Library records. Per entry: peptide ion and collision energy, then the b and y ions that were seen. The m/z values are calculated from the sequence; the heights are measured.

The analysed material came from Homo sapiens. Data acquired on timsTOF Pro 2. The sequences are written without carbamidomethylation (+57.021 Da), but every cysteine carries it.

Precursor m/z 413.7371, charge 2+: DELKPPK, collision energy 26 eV
[244.166:14] [y2]
[245.077:29] [b2]
[341.218:100] [y3]
[469.313:26] [y4]
[486.256:24] [b4]
[582.397:23] [y5]
[583.309:24] [b5]

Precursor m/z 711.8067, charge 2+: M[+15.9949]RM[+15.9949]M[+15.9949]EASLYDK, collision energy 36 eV
[262.140:89] [y2]
[425.203:18] [y3]
[538.287:100] [y4]
[598.215:19] [b4]
[625.319:82] [y5]
[885.326:77] [b7]
[1119.470:75] [y9]

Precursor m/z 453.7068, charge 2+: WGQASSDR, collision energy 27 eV
[244.108:28] [b2]
[290.146:6] [y2]
[372.167:27] [b3]
[377.178:36] [y3]
[464.210:32] [y4]
[535.247:100] [y5]
[663.306:36] [y6]
[720.327:31] [y7]

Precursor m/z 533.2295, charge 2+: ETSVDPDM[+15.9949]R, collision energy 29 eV
[318.130:40] [b3]
[322.154:15] [y2]
[437.181:17] [y3]
[532.225:18] [b5]
[534.234:100] [y4]
[649.261:35] [y5]
[748.329:10] [y6]
[835.361:9] [y7]

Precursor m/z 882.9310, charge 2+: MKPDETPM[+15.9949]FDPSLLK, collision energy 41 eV
[260.197:64] [y2]
[373.281:96] [y3]
[472.222:58] [b4]
[557.366:69] [y5]
[601.265:18] [b5]
[672.393:16] [y6]
[702.313:100] [b6]
[819.461:18] [y7]
[1063.549:73] [y9]
[1164.597:18] [y10]
[1208.496:37] [b10]

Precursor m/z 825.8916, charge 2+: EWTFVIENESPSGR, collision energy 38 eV
[319.172:52] [y3]
[416.225:100] [y4]
[417.177:61] [b3]
[503.257:94] [y5]
[564.245:26] [b4]
[632.300:64] [y6]
[663.314:27] [b5]
[746.343:54] [y7]
[776.398:27] [b6]
[875.385:41] [y8]
[905.440:12] [b7]
[988.469:89] [y9]
[1087.538:21] [y10]
[1234.606:25] [y11]